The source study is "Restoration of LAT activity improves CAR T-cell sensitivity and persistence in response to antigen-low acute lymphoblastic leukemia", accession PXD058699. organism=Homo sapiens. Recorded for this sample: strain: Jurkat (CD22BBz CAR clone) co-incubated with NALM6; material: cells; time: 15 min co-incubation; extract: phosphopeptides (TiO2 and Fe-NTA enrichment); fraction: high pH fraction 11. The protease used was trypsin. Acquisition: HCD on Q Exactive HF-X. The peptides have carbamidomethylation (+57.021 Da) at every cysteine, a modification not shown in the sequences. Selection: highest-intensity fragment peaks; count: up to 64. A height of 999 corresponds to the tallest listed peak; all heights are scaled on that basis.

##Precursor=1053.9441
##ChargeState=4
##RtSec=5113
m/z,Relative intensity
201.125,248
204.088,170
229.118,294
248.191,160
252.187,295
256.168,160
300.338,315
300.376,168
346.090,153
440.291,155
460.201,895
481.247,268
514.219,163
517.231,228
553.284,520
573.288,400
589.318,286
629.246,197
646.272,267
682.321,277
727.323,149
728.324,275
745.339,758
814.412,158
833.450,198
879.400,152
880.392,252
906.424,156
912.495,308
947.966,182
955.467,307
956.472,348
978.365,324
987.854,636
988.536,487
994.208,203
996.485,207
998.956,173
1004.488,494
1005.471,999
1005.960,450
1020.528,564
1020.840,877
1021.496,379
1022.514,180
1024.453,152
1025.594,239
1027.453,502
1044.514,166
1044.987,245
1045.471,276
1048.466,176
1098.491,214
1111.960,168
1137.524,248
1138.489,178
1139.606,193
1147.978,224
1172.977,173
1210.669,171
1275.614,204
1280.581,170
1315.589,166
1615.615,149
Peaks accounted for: a2 (201.125), b2 (229.118), y2 (252.187), internal DDD (346.090), b5-18 (514.219), y5 (553.284), b6-17 (629.246), b6 (646.272), y6 (682.321), b7-18 (727.323), b7 (745.339), y8-98 (880.392), y8 (978.365), y9-98 (1027.453), y14-98 (1615.615)
Rank 1: VESSENVPSPTHPPVVINAADDDEDDDDQFS[Phospho]EEGDETK[Label:2H(4)] - fairly confident
Mass error: +4.6 ppm | Matched intensity: 24% | Backbone bonds with an ion: 7 of 37 | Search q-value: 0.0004 | Source protein: Zinc finger CCCH domain-containing protein 11A (ZC3H11A, O75152) | Organism: Homo sapiens | Precursor neutral mass: 4211.747 Da | Stretches of unproven order: V1-E2, S3-N6, P8-F30, S31-E32, G34-E36, T37-K38